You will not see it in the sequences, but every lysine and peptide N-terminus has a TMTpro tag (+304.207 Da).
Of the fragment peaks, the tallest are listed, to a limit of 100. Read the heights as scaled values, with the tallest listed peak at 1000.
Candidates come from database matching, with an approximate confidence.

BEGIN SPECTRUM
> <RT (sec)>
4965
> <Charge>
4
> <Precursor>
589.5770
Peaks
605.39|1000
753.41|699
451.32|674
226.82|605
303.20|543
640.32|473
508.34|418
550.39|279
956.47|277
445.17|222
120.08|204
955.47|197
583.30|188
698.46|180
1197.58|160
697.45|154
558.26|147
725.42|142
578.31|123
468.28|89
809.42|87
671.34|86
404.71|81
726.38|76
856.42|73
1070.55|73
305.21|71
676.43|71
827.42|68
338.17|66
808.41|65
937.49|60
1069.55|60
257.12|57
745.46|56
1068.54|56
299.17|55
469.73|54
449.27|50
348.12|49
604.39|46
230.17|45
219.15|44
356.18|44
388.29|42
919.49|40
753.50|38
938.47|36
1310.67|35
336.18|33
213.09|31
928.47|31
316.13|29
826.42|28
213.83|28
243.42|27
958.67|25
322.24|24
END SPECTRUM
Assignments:
* 451.32 = y1 +K
* 508.34 = y2 +G
* 605.39 = y3 +P
* 303.20 = y3²⁺
* 676.43 = y4 +A
* 468.28 = b1 +Y
* 583.30 = b2 +N[+0.9840]
* 640.32 = b3 +G
* 753.41 = b4 +L
* 937.49 = b6 +PS
* 1068.54 = b7 +M
* 1197.58 = b8 +E
* 1310.67 = b9 +I
* 919.49 = b6-H2O
* 257.12 = internal GQA
* 299.17 = internal LGQ
* 316.13 = internal PSM
* 348.12 = internal SME
* 445.17 = internal PSME
* 558.26 = internal PSMEI
* 671.34 = internal PSMEIL
* 305.21 = cleaved tag
Peptide: YN[+0.9840]GLPSMEILGQAAPGK [near certain, 99%]
Formula: C93[13C]14H173N21[15N]4O31S
Calculated monoisotopic mass: 2354.2801 Da
Precursor error: -0.5 ppm
Matched intensity: 60%
Cleavages seen: 12 of 16
Observed mass: 2354.279 Da
Residues the ladder does not order: P5-S6, L10-A13

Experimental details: Digestion was done with trypsin. For these measurements the instrument was Orbitrap Fusion Lumos.